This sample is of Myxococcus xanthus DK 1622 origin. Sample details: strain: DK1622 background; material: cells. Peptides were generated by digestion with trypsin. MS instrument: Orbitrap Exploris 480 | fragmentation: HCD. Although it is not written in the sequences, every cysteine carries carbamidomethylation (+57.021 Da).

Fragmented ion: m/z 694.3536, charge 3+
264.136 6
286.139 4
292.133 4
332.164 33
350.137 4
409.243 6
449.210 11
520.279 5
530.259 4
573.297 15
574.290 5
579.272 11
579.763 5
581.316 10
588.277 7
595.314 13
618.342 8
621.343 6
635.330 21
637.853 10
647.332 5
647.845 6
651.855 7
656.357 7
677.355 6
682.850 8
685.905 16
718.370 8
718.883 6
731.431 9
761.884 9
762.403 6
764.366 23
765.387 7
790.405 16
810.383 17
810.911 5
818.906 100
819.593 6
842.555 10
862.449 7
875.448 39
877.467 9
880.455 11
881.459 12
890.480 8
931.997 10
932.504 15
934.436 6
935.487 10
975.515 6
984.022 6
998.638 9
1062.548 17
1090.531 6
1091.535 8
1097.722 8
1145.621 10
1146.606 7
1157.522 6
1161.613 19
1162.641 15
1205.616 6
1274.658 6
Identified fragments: -
Suggested sequence: unknown
Precursor neutral mass: 2080.039 Da